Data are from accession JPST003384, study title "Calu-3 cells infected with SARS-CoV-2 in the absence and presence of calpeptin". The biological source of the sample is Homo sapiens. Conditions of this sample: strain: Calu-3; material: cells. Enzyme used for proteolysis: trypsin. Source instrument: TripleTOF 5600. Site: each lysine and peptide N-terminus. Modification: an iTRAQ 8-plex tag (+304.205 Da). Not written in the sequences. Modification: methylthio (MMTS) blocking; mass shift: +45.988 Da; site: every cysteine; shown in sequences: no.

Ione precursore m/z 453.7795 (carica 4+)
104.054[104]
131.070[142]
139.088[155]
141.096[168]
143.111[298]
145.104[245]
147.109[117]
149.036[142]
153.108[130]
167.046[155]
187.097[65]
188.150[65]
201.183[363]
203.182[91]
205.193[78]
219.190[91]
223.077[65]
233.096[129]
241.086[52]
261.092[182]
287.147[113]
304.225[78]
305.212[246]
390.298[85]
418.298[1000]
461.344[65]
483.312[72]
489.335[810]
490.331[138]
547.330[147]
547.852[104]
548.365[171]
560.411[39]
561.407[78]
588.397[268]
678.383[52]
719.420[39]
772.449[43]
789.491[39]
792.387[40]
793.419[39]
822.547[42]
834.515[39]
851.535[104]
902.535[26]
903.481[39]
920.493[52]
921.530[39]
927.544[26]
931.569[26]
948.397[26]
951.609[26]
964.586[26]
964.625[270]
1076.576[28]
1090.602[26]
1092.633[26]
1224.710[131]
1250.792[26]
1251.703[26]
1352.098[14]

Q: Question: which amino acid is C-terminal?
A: Lysine (K)

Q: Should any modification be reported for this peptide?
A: None to report.

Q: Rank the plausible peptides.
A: IAVMELFRPK (very strong, 99%)

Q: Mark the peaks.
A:
* 104.054 = immonium M
* 233.096 = internal ME-CO
* 261.092 = internal ME
* 305.212 = whole tag
* 390.298 = a1
* 418.298 = b1
* 461.344 = a2
* 489.335 = b2
* 547.330 = y6^2+
* 548.365 = y2
* 560.411 = a3
* 588.397 = b3
* 834.515 = y4-NH3
* 851.535 = y4
* 964.625 = y5
* 1224.710 = y7

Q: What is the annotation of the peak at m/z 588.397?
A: You are looking at b3 at m/z 588.397, which corresponds to the first 3 residues (IAV), charge 1+.

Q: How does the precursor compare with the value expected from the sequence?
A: Error in ppm: -3.5 (calculated m/z 453.7811).